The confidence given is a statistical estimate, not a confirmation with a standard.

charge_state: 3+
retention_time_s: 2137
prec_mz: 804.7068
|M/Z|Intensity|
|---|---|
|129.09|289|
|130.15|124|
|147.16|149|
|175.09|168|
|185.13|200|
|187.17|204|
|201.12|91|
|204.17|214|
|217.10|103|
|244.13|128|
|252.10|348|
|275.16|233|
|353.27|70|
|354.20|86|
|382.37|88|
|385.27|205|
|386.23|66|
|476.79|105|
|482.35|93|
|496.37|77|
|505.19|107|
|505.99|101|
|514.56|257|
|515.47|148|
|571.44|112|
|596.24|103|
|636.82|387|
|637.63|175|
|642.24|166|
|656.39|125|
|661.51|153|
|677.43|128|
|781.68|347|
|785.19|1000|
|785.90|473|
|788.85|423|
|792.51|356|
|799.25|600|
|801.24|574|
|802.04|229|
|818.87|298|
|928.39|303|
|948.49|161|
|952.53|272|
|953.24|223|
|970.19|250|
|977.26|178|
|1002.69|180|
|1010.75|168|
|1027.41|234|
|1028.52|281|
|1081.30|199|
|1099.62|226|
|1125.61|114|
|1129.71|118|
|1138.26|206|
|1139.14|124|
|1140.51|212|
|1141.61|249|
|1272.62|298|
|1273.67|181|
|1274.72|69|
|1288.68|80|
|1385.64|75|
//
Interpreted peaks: 147.16 (y1 +K), 204.17 (y2 +G), 275.16 (y3 +A), 677.43 (y7), 792.51 (y8 +D), 1028.52 (y10 +HV), 1272.62 (y12 +PF), 636.82 (y12^2), 1385.64 (y13 +L), 801.24 (y16^2 +GTG), 1081.30 (y21^2), 1138.26 (y22^2 +N), 252.10 (b2 +HN), 353.27 (b3 +T), 482.35 (b4 +E), 596.24 (b5 +N), 1027.41 (b10), 1140.51 (b11 +L), 129.09 (y1-H2O), 1273.67 (y12 isotope)
Rank 1: HNTENSEGTGLPFHVDESSVAGK
Conf.: 0.99
Elemental formula: C101H154N30O39; Calculated monoisotopic mass: 2411.0989 Da; Precursor mass error: -0.2 ppm; Bond coverage: 14 of 22; Protein: Ubiquitin carboxyl-terminal hydrolase 53 (Usp53, P15975); Protein's organism: Mus musculus; Neutral mass: 2411.099 Da; Order not fixed by the main ion series: S6-E7, G8-G10, P12-F13, H14-V15, E17-V20

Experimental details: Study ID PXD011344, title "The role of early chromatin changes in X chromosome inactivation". This sample is of Mus musculus origin. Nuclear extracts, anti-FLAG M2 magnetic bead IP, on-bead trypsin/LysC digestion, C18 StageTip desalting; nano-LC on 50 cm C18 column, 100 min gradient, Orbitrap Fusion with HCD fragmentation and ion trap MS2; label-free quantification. Experimental condition: strain: TX1072 female embryonic stem cell line or derived clone; material: embryonic stem cell nuclear extract; extract: anti-FLAG immunoprecipitation, on-bead digest. The peptides result from digestion with trypsin. Instrument: Orbitrap Fusion (fragmentation by HCD). Low-resolution MS/MS; allow 0.5 m/z on fragment masses.